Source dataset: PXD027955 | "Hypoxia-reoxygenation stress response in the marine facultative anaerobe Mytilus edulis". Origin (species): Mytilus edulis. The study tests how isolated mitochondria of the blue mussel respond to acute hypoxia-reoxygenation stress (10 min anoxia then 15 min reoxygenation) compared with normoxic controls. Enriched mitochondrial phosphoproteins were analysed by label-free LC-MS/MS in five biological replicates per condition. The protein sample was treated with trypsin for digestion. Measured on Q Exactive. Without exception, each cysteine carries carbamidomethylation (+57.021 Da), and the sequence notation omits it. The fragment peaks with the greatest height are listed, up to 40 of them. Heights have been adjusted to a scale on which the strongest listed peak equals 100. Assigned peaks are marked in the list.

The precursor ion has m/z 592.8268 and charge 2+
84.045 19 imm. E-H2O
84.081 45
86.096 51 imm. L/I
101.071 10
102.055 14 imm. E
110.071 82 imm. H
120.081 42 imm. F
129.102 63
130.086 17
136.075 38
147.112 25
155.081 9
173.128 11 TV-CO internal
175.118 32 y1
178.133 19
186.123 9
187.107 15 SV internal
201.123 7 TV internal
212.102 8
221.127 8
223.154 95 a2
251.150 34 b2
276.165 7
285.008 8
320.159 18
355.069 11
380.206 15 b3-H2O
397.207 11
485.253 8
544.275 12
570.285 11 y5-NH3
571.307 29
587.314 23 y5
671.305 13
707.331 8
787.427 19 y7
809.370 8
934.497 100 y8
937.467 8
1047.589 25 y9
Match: HIFTVPESVR (secure, 99%)
PTMs: none
Calculated monoisotopic mass: 1183.6350 Da
Precursor error: +3.4 ppm
Matched intensity: 60%
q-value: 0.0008